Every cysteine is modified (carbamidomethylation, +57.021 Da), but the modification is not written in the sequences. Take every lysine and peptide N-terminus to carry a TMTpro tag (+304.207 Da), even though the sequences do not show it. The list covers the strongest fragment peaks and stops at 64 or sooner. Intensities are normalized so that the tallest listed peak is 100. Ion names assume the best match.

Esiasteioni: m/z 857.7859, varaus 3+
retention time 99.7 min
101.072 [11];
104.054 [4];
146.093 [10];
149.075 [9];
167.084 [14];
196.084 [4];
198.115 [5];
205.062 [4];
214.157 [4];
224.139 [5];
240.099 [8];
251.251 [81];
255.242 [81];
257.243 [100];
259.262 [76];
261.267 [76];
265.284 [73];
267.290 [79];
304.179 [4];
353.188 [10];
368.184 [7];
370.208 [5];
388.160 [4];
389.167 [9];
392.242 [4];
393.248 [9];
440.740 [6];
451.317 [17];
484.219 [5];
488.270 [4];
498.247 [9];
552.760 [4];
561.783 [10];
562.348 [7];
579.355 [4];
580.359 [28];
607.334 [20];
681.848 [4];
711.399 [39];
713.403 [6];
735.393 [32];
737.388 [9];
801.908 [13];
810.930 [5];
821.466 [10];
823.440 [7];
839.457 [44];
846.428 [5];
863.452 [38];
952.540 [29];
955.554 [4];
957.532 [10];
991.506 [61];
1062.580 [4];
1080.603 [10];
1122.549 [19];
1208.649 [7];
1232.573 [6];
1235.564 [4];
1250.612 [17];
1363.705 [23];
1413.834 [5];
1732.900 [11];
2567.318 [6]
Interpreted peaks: imm. M (104.054), int. QLQ (370.208), int. QQM (388.160), b1 (392.242), y1 (451.317), y2-H2O (562.348), y2 (580.359), b3 (607.334), y3 (711.399), b4 (735.393), y4 (839.457), b5-NH3 (846.428), b5 (863.452), y5 (952.540), b6 (991.506), y6-H2O (1062.580), y6 (1080.603), b7 (1122.549), y7 (1208.649), b8 (1250.612), b12 (1732.900)
Shortlist:
  SSQQQQMQLQQLQMEK 0.99
PTMs: only the fixed ones; Mass error: -3.2 ppm; Cleavages seen: 14 of 15; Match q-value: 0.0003; Measured neutral mass: 2570.336 Da; Cleavage: one end was not made by the enzyme; Residues whose order the peaks leave open: S2-Q3

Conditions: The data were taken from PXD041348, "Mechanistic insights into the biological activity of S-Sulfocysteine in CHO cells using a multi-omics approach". The sample is from Cricetulus griseus. The enzyme used for digestion was trypsin. Instrument = timsTOF Pro.